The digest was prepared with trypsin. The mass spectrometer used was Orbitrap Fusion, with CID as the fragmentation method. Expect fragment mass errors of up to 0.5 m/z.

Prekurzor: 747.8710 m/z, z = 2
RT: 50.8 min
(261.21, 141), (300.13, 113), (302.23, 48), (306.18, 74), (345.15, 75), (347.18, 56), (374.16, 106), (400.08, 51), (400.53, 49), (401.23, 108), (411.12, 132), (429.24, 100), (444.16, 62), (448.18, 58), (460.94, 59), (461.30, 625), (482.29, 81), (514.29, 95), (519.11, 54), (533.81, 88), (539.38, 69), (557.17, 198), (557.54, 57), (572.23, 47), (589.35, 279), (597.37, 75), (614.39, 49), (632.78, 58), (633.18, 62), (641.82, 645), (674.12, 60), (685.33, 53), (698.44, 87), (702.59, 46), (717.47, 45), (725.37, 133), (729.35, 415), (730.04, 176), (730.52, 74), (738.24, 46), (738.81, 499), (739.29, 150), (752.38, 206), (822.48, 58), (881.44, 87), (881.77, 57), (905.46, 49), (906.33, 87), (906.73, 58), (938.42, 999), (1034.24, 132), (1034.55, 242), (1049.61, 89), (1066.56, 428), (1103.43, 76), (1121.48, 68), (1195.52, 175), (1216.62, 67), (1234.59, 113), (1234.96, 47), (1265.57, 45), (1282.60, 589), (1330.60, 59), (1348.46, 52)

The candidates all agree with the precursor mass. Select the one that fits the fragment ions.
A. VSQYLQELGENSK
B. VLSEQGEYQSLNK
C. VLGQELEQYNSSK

Candidate B. Matches among the b and y ions: 3 for A, 22 for B and 4 for C.

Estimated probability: 0.99
Fragment matches: y2 = 261.21, y3 = 374.16, y4 = 461.30, y5 = 589.35, y6 = 752.38, y7 = 881.44, y8 = 938.42, y9 = 1066.56, y9 2+ = 533.81, y10 = 1195.52, y11 = 1282.60, y11 2+ = 641.82, y12 2+ = 698.44, b3 = 300.13, b4 = 429.24, b5 = 557.17, b6 = 614.39, b8 = 906.33, b9 = 1034.55, b10 = 1121.48, b11 = 1234.59, y4-NH3 = 444.16, y5-NH3 = 572.23, y11-NH3 = 1265.57, b4-H2O = 411.12, b5-H2O = 539.38, b6-NH3 = 597.37, b7-H2O = 725.37, b10-H2O = 1103.43, b11-H2O = 1216.62, b12-H2O = 1330.60, a4 = 401.23, precursor-H2O 2+ = 738.81